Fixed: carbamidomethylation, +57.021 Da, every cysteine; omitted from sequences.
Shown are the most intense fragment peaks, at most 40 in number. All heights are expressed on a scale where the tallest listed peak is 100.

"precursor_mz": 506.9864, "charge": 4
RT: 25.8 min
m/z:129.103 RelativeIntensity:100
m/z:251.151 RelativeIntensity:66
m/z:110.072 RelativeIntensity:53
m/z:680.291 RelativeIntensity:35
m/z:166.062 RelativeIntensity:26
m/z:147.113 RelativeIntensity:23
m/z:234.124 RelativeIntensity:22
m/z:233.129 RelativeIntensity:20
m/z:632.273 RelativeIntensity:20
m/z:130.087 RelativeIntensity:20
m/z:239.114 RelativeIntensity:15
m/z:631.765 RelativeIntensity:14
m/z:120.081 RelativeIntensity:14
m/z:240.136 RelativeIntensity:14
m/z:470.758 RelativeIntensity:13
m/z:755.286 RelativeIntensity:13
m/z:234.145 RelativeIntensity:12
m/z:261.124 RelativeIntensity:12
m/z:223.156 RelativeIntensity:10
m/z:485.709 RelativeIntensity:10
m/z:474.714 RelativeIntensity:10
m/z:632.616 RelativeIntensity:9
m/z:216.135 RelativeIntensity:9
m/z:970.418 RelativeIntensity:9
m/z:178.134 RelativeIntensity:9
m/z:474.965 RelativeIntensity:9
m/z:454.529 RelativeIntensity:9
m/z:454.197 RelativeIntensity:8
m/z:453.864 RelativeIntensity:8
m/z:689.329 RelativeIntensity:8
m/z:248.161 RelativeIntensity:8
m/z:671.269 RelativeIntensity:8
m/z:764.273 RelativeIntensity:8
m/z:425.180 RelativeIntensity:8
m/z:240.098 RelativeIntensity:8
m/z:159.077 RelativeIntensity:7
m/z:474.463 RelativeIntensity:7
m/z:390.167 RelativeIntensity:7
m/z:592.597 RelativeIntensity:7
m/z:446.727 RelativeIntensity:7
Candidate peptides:
- IHTGEKPYECN[Deamidated]ACGKLF (90%)
Modified residues: deamidation on N11
Formula: C88H133N23O28S2
Monoisotopic mass: 2023.9132 Da
Share of listed intensity explained: 34%
Cleavages seen: 4 of 16
Precursor neutral mass: 2023.916 Da
Annotation:
m/z:129.103 RelativeIntensity:100 ion:none
m/z:251.151 RelativeIntensity:66 ion:b2
m/z:110.072 RelativeIntensity:53 ion:Imm-H
m/z:680.291 RelativeIntensity:35 ion:y11²⁺
m/z:166.062 RelativeIntensity:26 ion:none
m/z:147.113 RelativeIntensity:23 ion:none
m/z:234.124 RelativeIntensity:22 ion:none
m/z:233.129 RelativeIntensity:20 ion:none
m/z:632.273 RelativeIntensity:20 ion:none
m/z:130.087 RelativeIntensity:20 ion:none
m/z:239.114 RelativeIntensity:15 ion:none
m/z:631.765 RelativeIntensity:14 ion:y10²⁺
m/z:120.081 RelativeIntensity:14 ion:Imm-F
m/z:240.136 RelativeIntensity:14 ion:none
m/z:470.758 RelativeIntensity:13 ion:none
m/z:755.286 RelativeIntensity:13 ion:none
m/z:234.145 RelativeIntensity:12 ion:none
m/z:261.124 RelativeIntensity:12 ion:none
m/z:223.156 RelativeIntensity:10 ion:a2
m/z:485.709 RelativeIntensity:10 ion:y8²⁺
m/z:474.714 RelativeIntensity:10 ion:none
m/z:632.616 RelativeIntensity:9 ion:none
m/z:216.135 RelativeIntensity:9 ion:none
m/z:970.418 RelativeIntensity:9 ion:y8
m/z:178.134 RelativeIntensity:9 ion:none
m/z:474.965 RelativeIntensity:9 ion:none
m/z:454.529 RelativeIntensity:9 ion:none
m/z:454.197 RelativeIntensity:8 ion:none
m/z:453.864 RelativeIntensity:8 ion:none
m/z:689.329 RelativeIntensity:8 ion:none
m/z:248.161 RelativeIntensity:8 ion:none
m/z:671.269 RelativeIntensity:8 ion:none
m/z:764.273 RelativeIntensity:8 ion:none
m/z:425.180 RelativeIntensity:8 ion:int HTGE
m/z:240.098 RelativeIntensity:8 ion:none
m/z:159.077 RelativeIntensity:7 ion:none
m/z:474.463 RelativeIntensity:7 ion:none
m/z:390.167 RelativeIntensity:7 ion:int PYE
m/z:592.597 RelativeIntensity:7 ion:none
m/z:446.727 RelativeIntensity:7 ion:none

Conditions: Sample from Homo sapiens. Precursor fragmentation: HCD.